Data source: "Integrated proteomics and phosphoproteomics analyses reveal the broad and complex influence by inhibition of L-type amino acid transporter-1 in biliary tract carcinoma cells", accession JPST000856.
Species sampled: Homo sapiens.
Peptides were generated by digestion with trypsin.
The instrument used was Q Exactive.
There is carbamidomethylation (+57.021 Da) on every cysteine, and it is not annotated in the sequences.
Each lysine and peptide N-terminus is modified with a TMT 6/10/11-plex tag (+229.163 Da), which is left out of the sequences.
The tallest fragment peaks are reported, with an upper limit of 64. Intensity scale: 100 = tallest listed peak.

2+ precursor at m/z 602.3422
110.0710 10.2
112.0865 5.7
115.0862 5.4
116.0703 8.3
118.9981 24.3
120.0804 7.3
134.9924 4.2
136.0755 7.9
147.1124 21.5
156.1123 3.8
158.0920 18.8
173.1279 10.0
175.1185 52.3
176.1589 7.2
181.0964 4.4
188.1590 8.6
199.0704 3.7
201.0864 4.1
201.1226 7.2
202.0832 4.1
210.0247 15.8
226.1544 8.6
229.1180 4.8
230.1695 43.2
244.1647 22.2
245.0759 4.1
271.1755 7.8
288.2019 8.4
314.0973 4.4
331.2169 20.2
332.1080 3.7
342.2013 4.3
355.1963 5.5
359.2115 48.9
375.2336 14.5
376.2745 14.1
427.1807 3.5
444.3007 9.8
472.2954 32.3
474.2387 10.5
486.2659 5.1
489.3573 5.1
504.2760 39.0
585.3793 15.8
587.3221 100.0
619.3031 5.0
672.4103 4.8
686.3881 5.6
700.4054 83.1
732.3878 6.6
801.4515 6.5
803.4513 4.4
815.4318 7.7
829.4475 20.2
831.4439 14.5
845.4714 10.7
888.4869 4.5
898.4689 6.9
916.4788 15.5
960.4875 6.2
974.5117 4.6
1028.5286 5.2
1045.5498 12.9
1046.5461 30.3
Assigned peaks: 175.1185 (y1) | 288.2019 (y2) | 375.2336 (y3) | 504.2760 (y4) | 619.3031 (y5) | 732.3878 (y6) | 845.4714 (y7) | 359.2115 (b1) | 472.2954 (b2) | 585.3793 (b3) | 700.4054 (b4) | 829.4475 (b5) | 916.4788 (b6) | 158.0920 (y1-NH3) | 271.1755 (y2-NH3) | 486.2659 (y4-H2O) | 898.4689 (b6-H2O) | 331.2169 (a1) | 444.3007 (a2) | 672.4103 (a4) | 801.4515 (a5) | 888.4869 (a6) | 173.1279 (SL-CO internal) | 201.1226 (SL internal) | 229.1180 (LD internal) | 245.0759 (DE internal) | 314.0973 (DES-H2O internal) | 332.1080 (DES internal) | 342.2013 (ILD internal) | 112.0865 (imm. R-NH3) | 230.1695 (cleaved tag)
Best hit: EILDESLR, near certain, 99%
Chemical formula: C49[13C]4H91N12[15N]O18; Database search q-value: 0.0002; Protein match: Programmed cell death 6-interacting protein (PDCD6IP, Q8WUM4); Neutral mass: 1202.670 Da; Order taken from the database: none